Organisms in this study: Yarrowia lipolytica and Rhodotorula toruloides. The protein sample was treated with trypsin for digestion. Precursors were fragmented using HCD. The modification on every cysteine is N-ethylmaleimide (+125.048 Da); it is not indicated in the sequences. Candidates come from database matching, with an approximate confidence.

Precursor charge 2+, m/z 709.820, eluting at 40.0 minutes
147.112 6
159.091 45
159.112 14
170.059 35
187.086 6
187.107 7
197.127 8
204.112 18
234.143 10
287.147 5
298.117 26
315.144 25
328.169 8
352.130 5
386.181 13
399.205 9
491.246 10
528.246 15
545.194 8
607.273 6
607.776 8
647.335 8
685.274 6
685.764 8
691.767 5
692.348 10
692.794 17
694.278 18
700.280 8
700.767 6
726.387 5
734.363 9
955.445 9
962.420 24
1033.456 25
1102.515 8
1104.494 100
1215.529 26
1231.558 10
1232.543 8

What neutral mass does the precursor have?
1417.625 Da, found by subtracting 1.00728 from the m/z and multiplying the difference by 2.

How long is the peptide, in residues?
12 amino acid residues.

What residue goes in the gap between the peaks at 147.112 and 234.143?
The peaks are 87.031 apart, matching serine (S) with residue mass 87.032.

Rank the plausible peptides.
{"WQAACSGVQESK": 0.99}

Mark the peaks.
1104.494 (y10), 159.091 (Imm-W), 1215.529 (y11-NH3), 298.117 (b2-NH3), 1033.456 (y9), 315.144 (b2), 962.420 (y8), 386.181 (b3), 491.246 (y4), 234.143 (y2), 734.363 (y7), 647.335 (y6), 607.776 (y11-H2O^2+), 1232.543 (y11), 685.274 (b5), 147.112 (y1), 287.147 (a2)

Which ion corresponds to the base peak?
The signal at m/z 1104.494 corresponds to y10, namely the last 10 residues (AACSGVQESK), charge 1+.

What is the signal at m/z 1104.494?
You are looking at y10 at m/z 1104.494, which corresponds to the last 10 residues (AACSGVQESK), charge 1+.

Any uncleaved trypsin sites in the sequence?
No.